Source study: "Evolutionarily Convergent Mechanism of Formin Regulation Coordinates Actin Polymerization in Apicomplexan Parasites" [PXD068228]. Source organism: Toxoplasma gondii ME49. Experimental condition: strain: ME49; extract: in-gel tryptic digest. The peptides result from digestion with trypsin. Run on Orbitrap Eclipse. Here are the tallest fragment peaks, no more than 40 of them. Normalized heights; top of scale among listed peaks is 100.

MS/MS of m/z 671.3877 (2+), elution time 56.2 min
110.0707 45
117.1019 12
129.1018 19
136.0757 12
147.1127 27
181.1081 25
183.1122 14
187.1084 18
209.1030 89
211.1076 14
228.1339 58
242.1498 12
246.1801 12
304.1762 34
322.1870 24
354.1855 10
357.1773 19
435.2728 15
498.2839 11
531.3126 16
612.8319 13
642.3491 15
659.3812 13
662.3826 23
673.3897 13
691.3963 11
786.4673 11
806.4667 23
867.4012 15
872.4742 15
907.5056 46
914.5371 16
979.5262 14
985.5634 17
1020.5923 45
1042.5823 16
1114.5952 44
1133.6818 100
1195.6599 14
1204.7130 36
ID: HALLTSSLSSVVK
Confidence: 0.99
Mods: none; Chemical formula: C59H104N16O19; Precursor mass error: -4.1 ppm; Measured neutral mass: 1340.761 Da
Peak annotations:
110.0707 45 H immonium
117.1019 12 unknown
129.1018 19 y1-H2O
136.0757 12 unknown
147.1127 27 y1
181.1081 25 a2
183.1122 14 unknown
187.1084 18 int SV
209.1030 89 b2
211.1076 14 unknown
228.1339 58 unknown
242.1498 12 unknown
246.1801 12 y2
304.1762 34 b3-H2O
322.1870 24 b3
354.1855 10 unknown
357.1773 19 unknown
435.2728 15 b4
498.2839 11 unknown
531.3126 16 unknown
612.8319 13 unknown
642.3491 15 unknown
659.3812 13 unknown
662.3826 23 prec-H2O++
673.3897 13 unknown
691.3963 11 unknown
786.4673 11 unknown
806.4667 23 y8
867.4012 15 unknown
872.4742 15 unknown
907.5056 46 y9
914.5371 16 unknown
979.5262 14 b10-H2O
985.5634 17 unknown
1020.5923 45 y10
1042.5823 16 unknown
1114.5952 44 unknown
1133.6818 100 y11
1195.6599 14 b12
1204.7130 36 y12